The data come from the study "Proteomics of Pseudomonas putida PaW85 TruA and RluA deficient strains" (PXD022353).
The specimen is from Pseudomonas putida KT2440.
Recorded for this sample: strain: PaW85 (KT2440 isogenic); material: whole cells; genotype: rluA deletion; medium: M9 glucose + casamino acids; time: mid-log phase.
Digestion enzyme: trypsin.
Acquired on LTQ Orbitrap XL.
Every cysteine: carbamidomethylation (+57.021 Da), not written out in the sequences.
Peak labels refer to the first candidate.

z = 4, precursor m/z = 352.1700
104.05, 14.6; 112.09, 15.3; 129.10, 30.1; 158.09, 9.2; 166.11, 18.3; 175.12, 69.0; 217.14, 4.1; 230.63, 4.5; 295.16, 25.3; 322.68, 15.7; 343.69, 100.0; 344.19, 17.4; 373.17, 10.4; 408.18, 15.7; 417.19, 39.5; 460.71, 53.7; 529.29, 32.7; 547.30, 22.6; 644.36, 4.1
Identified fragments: 175.12 [y1]; 166.11 [y2²⁺]; 230.63 [y3²⁺]; 295.16 [y4²⁺]; 417.19 [y6²⁺]; 460.71 [y7²⁺]; 373.17 [b3]; 158.09 [y1-NH3]; 408.18 [y6-H2O²⁺]; 112.09 [immonium R-NH3]
Interpretation: DKEISEDEERR 0.99
PTMs: none | Theoretical neutral mass: 1404.6481 Da | Intensity explained: 52% | Bond coverage: 7 of 10 | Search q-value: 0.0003 | Taxon: Pseudomonas putida | Observed mass: 1404.651 Da | Order taken from the database: D1-E3, E6-D7